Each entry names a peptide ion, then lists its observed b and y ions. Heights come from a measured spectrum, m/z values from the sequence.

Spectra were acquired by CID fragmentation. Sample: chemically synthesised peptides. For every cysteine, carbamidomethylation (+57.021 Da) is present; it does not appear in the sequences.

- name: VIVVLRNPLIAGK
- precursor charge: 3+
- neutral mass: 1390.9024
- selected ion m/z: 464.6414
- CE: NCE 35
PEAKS
213.160, int 7 b2
312.228, int 2 b3
388.255, int 1 y4
491.314, int 4 y9(2+)
540.848, int 6 y10(2+)
590.382, int 100 y11(2+)
646.924, int 2 y12(2+)

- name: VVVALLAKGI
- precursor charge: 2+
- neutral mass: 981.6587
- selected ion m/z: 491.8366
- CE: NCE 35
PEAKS
189.123, int 40 y2
199.144, int 26 b2
298.213, int 15 b3
317.218, int 38 y3
369.250, int 18 b4
388.255, int 53 y4
392.768, int 13 y8(2+)
397.779, int 16 b8(2+)
426.289, int 9 b9(2+)
482.334, int 46 b5
501.340, int 41 y5
595.418, int 48 b6
614.424, int 31 y6
666.455, int 64 b7
685.461, int 37 y7
784.529, int 81 y8
794.550, int 100 b8
851.571, int 44 b9
883.598, int 1 y9

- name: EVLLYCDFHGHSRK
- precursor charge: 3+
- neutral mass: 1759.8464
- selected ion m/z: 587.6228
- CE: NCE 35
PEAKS
229.118, int 2 b2
342.202, int 2 b3
434.730, int 3 y7(2+)
455.286, int 1 b4
492.244, int 3 y8(2+)
572.259, int 20 y9(2+)
653.791, int 100 y10(2+)
710.333, int 28 y11(2+)
766.875, int 29 y12(2+)
807.878, int 3 b13(2+)

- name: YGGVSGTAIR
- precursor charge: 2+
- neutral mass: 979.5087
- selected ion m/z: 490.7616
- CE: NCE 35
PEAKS
175.119, int 3 y1
221.092, int 9 b2
278.114, int 18 b3
288.203, int 3 y2
359.240, int 5 y3
377.182, int 27 b4
380.719, int 2 y8(2+)
460.288, int 6 y4
464.214, int 9 b5
517.309, int 27 y5
521.235, int 2 b6
604.341, int 100 y6
622.283, int 1 b7
703.410, int 6 y7
760.431, int 14 y8
806.404, int 2 b9
817.453, int 7 y9

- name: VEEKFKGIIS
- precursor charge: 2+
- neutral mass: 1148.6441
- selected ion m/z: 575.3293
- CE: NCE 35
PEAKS
219.134, int 11 y2
229.118, int 31 b2
259.171, int 1 y5(2+)
317.166, int 1 b5(2+)
358.161, int 8 b3
389.239, int 2 y4
396.753, int 2 y7(2+)
461.274, int 32 y8(2+)
466.266, int 8 b8(2+)
486.256, int 8 b4
517.334, int 16 y5
522.808, int 100 b9(2+)
525.795, int 12 y9(2+)
633.324, int 9 b5
664.403, int 25 y6
761.419, int 11 b6
792.498, int 16 y7
818.441, int 7 b7
921.540, int 28 y8
931.525, int 36 b8
1044.609, int 3 b9
1050.583, int 2 y9

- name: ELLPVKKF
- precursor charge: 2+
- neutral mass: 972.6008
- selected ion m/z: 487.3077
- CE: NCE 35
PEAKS
166.086, int 13 y1
243.134, int 30 b2
294.181, int 9 y2
309.702, int 22 y5(2+)
356.218, int 13 b3
366.244, int 17 y6(2+)
404.768, int 9 b7(2+)
422.276, int 13 y3
453.271, int 13 b4
618.397, int 100 y5
731.481, int 22 y6
808.529, int 9 b7

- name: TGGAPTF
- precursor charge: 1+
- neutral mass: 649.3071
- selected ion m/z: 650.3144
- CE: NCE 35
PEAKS
267.134, int 5 y2
287.135, int 3 b4
364.187, int 100 y3
384.188, int 3 b5
435.224, int 4 y4
485.235, int 25 b6
492.245, int 2 y5